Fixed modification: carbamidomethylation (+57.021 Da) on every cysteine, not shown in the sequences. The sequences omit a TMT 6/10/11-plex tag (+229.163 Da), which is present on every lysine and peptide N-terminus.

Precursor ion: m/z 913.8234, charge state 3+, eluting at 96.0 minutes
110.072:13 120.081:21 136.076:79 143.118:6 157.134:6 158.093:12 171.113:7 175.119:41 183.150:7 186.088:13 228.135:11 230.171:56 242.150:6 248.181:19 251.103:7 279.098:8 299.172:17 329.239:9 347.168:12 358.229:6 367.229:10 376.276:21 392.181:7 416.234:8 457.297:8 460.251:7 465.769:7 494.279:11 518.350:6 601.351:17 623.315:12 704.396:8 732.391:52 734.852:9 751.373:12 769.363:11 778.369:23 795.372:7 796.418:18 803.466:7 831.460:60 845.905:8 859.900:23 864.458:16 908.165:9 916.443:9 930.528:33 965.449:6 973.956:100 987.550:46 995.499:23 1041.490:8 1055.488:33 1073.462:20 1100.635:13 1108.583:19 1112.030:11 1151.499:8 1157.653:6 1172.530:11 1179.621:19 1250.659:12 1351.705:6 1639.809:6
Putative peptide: VQSGMVVGLGSGSTAALMIQYLGDR
Match probability: 99%
Molecular formula: C115[13C]4H200N31[15N]O37S2
Monoisotopic mass: 2738.4298 Da
Bond coverage: 20 of 24
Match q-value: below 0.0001
Order taken from the database: S3-G4, S11-S13, G23-D24
Matched peaks:
136.076: imm Y
143.118: internal GL-CO
158.093: y1-NH3
171.113: internal GL
175.119: y1
228.135: internal GLG
230.171: whole tag
242.150: internal IQ
329.239: b1
347.168: y3
457.297: b2
460.251: y4
601.351: b4
623.315: y5
704.396: a5
732.391: b5
751.373: y6
803.466: a6
831.460: b6
864.458: y7
930.528: b7
987.550: b8
995.499: y8
1100.635: b9
1108.583: y9
1157.653: b10
1179.621: y10
1250.659: y11
1351.705: y12
1639.809: y16

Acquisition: Sample: Synechococcus elongatus PCC 7942 = FACHB-805. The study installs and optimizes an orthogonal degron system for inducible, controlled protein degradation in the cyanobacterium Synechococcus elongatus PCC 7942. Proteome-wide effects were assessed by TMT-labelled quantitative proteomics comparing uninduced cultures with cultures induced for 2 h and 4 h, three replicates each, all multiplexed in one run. Acetone precipitation, TFE-assisted reduction/alkylation, trypsin/LysC digestion, C18 StageTip cleanup, TMT labelling and pooling; nanoLC C18 125-min gradient on Q Exactive HF-X, top-15 HCD DDA. Conditions of this sample: strain: PCC 7942; method: TMT labelling, nanoLC-MS/MS Q Exactive HF-X, HCD DDA; mixed conditions: uninduced, 2 h induced, 4 h induced degron system (3 replicates each). The proteins underwent trypsin digestion.